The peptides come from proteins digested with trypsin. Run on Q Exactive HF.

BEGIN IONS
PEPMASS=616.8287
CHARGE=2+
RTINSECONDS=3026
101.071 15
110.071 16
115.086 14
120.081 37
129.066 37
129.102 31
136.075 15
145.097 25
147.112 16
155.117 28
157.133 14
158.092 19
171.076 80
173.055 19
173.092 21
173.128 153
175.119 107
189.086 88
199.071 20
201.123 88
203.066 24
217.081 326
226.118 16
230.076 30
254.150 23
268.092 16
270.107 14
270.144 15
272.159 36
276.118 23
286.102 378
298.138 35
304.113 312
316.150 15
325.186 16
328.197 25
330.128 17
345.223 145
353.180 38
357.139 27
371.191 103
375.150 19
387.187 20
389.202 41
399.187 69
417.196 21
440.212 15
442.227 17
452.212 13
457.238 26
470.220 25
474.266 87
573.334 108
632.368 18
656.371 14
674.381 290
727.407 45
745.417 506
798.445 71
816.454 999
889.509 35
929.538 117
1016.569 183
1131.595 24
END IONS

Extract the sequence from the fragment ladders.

A precursor at m/z 616.8287 with charge 2+ means a neutral mass of 1231.643 Da.

y ladder from the C-terminus, baseline water + proton = 19.018:
y1 175.119: +156.101 = R
y3 345.223: +170.104 = a gap that fits A + V, or G + L/I (order open)
y4 474.266: +129.043 = E
y5 573.334: +99.068 = V
y6 674.381: +101.047 = T
y7 745.417: +71.036 = A
y8 816.454: +71.037 = A
y9 929.538: +113.084 = L/I
y10 1016.569: +87.031 = S
y11 1131.595: +115.026 = D
Gap from the last y ion to MH+: 101.06 = T

b ions in order from the N-terminus, measured from a proton (1.007):
b2 217.081: +216.074 = a gap that fits D + T, or E + S (order open)
b3 304.113: +87.032 = S
b4 417.196: +113.083 = L/I

These steps get as far as TDSLAATVE<170.104>R, leaving the gaps open. Leu and Ile weigh the same, so both are written L.

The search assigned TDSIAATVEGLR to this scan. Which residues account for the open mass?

170.104: GL, 170.106 by calculation
Whole peptide: calculated 1231.641 Da, measured 1231.643.

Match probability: 0.99
Annotated peaks: 175.119 y1, 345.223 y3, 474.266 y4, 573.334 y5, 674.381 y6, 745.417 y7, 816.454 y8, 929.538 y9, 1016.569 y10, 1131.595 y11, 217.081 b2, 304.113 b3, 417.196 b4, 158.092 y1-NH3, 328.197 y3-NH3, 457.238 y4-NH3, 656.371 y6-H2O, 727.407 y7-H2O, 798.445 y8-H2O, 199.071 b2-H2O, 286.102 b3-H2O, 399.187 b4-H2O, 470.220 b5-H2O, 189.086 a2, 276.118 a3, 389.202 a4, 145.097 int(AT-CO), 173.092 int(AT), 173.128 int(SI-CO), 201.123 int(SI), 203.066 int(DS), 254.150 int(SIA-H2O), 272.159 int(SIA), 298.138 int(DSI-H2O), 316.150 int(DSI), 387.187 int(DSIA)